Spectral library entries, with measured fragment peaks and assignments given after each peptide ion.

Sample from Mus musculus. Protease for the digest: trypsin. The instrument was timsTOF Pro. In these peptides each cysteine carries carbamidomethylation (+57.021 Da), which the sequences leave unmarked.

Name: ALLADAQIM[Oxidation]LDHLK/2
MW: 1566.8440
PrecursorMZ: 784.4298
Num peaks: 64
275.134 6
298.215 12 b3
300.156 4 LAD internal
341.229 7
343.198 6
369.254 14 b4
382.219 5
413.237 10
428.262 24
434.159 4
450.222 5
480.159 7
483.334 5
484.228 12
497.267 5
499.254 11
506.722 5
514.296 31
552.348 15
555.309 11 b6
570.284 5
572.310 6
580.347 15
604.325 8
609.376 5
625.935 5
627.314 11 y11-NH3++
637.370 5
654.342 4
657.388 4
660.372 22
669.884 6
674.841 5
683.378 13 b7
684.409 7
708.413 6
720.436 8
743.386 5
749.412 13
751.319 5
752.937 4
754.371 6
764.451 8
772.397 22 y6
777.424 6
782.478 13
826.386 5
885.487 20 y7
941.419 5
949.548 5 y8-CH4SO
996.522 8 y8-NH3
1013.548 13 y8
1021.577 8
1055.632 7
1060.537 4
1084.583 23 y9
1135.621 11 y10-CH4SO
1167.670 5
1199.614 11 y10
1270.667 35 y11
1383.718 59 y12
1478.826 7 y13-H2O
1568.419 10
1568.861 100
Assignment confidence: very strong, 99%

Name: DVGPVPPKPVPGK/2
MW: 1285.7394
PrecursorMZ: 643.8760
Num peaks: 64
226.159 1
301.187 6 y3
365.126 3
378.130 3
410.256 2 y8++
410.758 3
422.254 2
435.179 2
440.247 3 a5
464.204 2
468.243 2 b5
495.732 2
497.309 3 y5
512.202 2
519.328 9 PVPPK internal
526.250 3
548.249 2
558.240 2
563.280 2
611.801 3
618.121 2
630.721 4
631.332 2
637.952 2
640.256 3
693.357 4
713.315 5
715.452 2
722.455 6 y7
728.374 2
739.328 5
768.408 1
772.474 5
777.353 2
786.363 2
793.333 2
795.396 2
810.362 17
819.504 42 y8
821.499 3
838.397 3
853.392 4
883.395 1
887.499 2 b9
902.441 2
909.439 2
918.588 2 y9
923.449 1
931.428 2
980.404 1
986.572 11 b10
1012.471 2
1015.652 9
1024.466 3
1036.537 2
1041.498 3
1043.461 4
1051.482 5
1059.521 2
1072.653 18 y11
1244.578 4
1269.605 14
1286.726 100
1287.566 61
Assignment confidence: very strong, 99%

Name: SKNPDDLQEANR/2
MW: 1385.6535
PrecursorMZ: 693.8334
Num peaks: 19
330.177 5 b3
489.241 2 y4
542.258 1 b5
617.301 3 y5
657.282 2 b6
684.825 1 prec-H2O++
730.383 4 y6
845.409 4 y7
960.438 3 y8
1057.491 23 y9
1137.486 1
1154.513 2 y10-NH3
1171.533 14 y10
1281.580 1
1299.630 3 y11
1310.600 5
1323.687 1
1369.639 7
1386.658 100 prec
Assignment confidence: very strong, 99%

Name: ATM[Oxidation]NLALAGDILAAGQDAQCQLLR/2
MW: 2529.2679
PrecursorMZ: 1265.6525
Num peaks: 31
392.192 2
434.173 1 b4
547.253 1 b5
601.276 1 b6-NH3
618.291 4 b6
689.369 3 y5
703.383 1 a7
713.347 2
731.380 3 b7
802.417 9 b8
819.440 1
848.405 1
888.472 1 y7
974.471 1 b10
1003.509 1 y8
1057.686 2
1087.548 1 b11
1182.587 1
1188.586 2 y10
1190.590 2
1200.637 1 b12
1235.147 1
1259.614 2 y11
1330.661 2 y12
1342.707 2 b14
1443.733 1 y13
2136.130 2
2261.101 3
2512.256 3
2530.277 100 prec
2534.287 2
Assignment confidence: very strong, 99%

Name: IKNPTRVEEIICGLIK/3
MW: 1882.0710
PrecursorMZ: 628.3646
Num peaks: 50
271.140 1
356.233 3 b3
456.257 1
517.274 1
531.771 2
534.296 2 b9++
587.322 1 y10++
589.812 1
590.328 3 y5
594.657 1
597.292 1
622.354 1 prec-H2O+++
624.309 2
670.853 1
700.364 2
703.410 2 y6
712.354 2
723.384 1
764.929 1
808.350 1
820.433 5
823.455 2
826.414 2
849.423 2
849.920 4
877.445 1
892.485 1
921.463 2
1034.559 3
1407.802 1
1419.735 1
1429.779 2
1454.758 1
1483.814 2
1510.804 9 b13
1527.857 59 y13
1534.724 2
1607.847 1
1623.898 7 b14
1641.900 100 y14
1752.953 3 y15-NH3
1768.943 10
1769.946 39
1772.979 1
1780.948 7
1798.966 2
1866.032 4
1882.060 9
1883.063 99
2712.404 2
Assignment confidence: very strong, 99%

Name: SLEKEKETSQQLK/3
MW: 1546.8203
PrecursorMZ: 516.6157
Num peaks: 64
284.634 2
340.157 3
369.199 2
387.165 3
420.548 2
427.234 3
441.218 5
450.223 2
466.721 3
497.534 3
499.242 6
501.250 10
510.606 4 prec-H2O+++
511.275 9
512.769 2
531.316 2
571.785 2 b10-H2O++
588.408 3
598.259 4
603.345 5 y5
609.835 3 y10++
614.364 2
623.320 2
628.281 9
637.320 4
644.327 3
660.342 3
668.312 6
687.345 3
710.870 2
716.406 4
717.297 2
724.348 4
727.367 2
752.363 2
771.276 3
795.372 5
804.481 4
823.374 7
831.412 3
833.438 2 y7
899.436 2
942.443 2
949.642 5
950.396 2
960.469 4
961.444 6
1025.534 5
1031.596 6
1129.552 6
1156.542 4
1174.567 10
1329.681 14 y11-H2O
1342.622 5
1345.666 4
1347.703 23 y11
1389.689 5
1401.732 11 b12
1418.732 10
1460.781 4 y12
1483.748 6
1530.806 22
1547.833 100
1720.876 4
Assignment confidence: very strong, 98%